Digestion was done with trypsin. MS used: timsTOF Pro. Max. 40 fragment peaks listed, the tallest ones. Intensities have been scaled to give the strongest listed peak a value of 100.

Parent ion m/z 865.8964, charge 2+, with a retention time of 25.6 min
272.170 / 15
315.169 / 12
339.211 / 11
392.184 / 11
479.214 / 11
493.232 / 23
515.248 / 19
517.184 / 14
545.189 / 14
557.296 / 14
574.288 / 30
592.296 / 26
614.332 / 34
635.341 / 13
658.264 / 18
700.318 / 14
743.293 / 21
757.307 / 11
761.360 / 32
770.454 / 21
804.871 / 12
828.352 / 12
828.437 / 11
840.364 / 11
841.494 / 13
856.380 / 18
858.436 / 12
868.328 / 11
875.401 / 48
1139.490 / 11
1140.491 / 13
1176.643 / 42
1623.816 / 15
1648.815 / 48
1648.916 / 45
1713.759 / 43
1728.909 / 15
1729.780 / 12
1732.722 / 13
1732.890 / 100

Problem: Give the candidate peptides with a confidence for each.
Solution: YLDTVC[Trioxidation]LNM[Oxidation]VQDPR [90%]

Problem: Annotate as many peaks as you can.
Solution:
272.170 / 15 y2
315.169 / 12 unknown
339.211 / 11 unknown
392.184 / 11 b3
479.214 / 11 unknown
493.232 / 23 b4
515.248 / 19 y4
517.184 / 14 unknown
545.189 / 14 unknown
557.296 / 14 unknown
574.288 / 30 b5-H2O
592.296 / 26 b5
614.332 / 34 y5
635.341 / 13 unknown
658.264 / 18 unknown
700.318 / 14 unknown
743.293 / 21 b6
757.307 / 11 unknown
761.360 / 32 y6
770.454 / 21 unknown
804.871 / 12 unknown
828.352 / 12 unknown
828.437 / 11 unknown
840.364 / 11 unknown
841.494 / 13 unknown
856.380 / 18 b7
858.436 / 12 unknown
868.328 / 11 unknown
875.401 / 48 y7
1139.490 / 11 y9
1140.491 / 13 y9 isotope
1176.643 / 42 unknown
1623.816 / 15 unknown
1648.815 / 48 unknown
1648.916 / 45 unknown
1713.759 / 43 unknown
1728.909 / 15 unknown
1729.780 / 12 unknown
1732.722 / 13 unknown
1732.890 / 100 unknown

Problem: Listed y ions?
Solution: y2, y4, y5, y6, y7 and y9.

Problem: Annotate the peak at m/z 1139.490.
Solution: The peak at m/z 1139.490 is assigned to y9, which represents the last 9 residues (CLNMVQDPR), charge 1+.

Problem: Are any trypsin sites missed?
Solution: There are none.